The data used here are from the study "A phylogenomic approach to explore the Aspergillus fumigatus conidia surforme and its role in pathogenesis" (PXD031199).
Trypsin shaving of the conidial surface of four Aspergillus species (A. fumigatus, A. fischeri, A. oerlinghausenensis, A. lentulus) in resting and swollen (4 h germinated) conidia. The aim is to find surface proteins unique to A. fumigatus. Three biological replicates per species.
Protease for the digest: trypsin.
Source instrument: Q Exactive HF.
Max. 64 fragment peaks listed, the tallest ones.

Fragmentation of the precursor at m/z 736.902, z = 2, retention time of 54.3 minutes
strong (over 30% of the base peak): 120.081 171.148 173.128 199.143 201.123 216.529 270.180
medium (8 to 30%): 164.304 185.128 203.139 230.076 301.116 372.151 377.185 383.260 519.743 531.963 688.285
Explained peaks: 203.139 = y2; 199.143 = b2; 270.180 = b3; 383.260 = b4; 185.128 = y2-H2O; 171.148 = a2; 173.128 = internal LS-CO; 201.123 = internal LS; 230.076 = internal DN; 301.116 = internal ADN; 372.151 = internal AADN
Likeliest peptide: VVALSSAAADNAISIA
Match probability: 80%